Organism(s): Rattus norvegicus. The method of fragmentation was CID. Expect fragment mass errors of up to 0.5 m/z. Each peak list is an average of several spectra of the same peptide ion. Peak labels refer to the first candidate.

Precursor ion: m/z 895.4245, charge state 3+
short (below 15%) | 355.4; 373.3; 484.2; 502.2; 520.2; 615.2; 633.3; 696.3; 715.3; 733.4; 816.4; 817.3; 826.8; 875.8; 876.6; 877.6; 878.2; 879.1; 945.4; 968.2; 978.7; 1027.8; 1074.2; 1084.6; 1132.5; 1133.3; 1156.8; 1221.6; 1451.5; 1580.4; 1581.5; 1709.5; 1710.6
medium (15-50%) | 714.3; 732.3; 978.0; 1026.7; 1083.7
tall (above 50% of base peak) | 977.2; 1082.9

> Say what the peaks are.
373.3 [y3], 502.2 [y4], 816.4 [y6], 945.4 [y7], 977.2 [y15++], 1026.7 [y16++], 1082.9 [y17++], 1132.5 [y18++], 520.2 [b5], 633.3 [b6], 1156.8 [b19++], 484.2 [y4-H2O], 615.2 [b6-H2O], 714.3 [b7-H2O], 732.3 [b13++ or b7], 715.3 [b7-H2O iso1]

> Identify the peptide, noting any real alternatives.
STMTVLVPTAFEWFEEWQEEPK (confident)

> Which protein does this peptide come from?
All-trans-retinol 13,14-reductase (Retsat, Q8VHE9), residues 457 to 478.

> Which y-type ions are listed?
y3, y4, y6, y7, y15, y16, y17 and y18.

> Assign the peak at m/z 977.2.
The peak at m/z 977.2 is y15++: the last 15 residues (PTAFEWFEEWQEEPK), charge 2+.

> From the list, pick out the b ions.
b5, b6 and b19.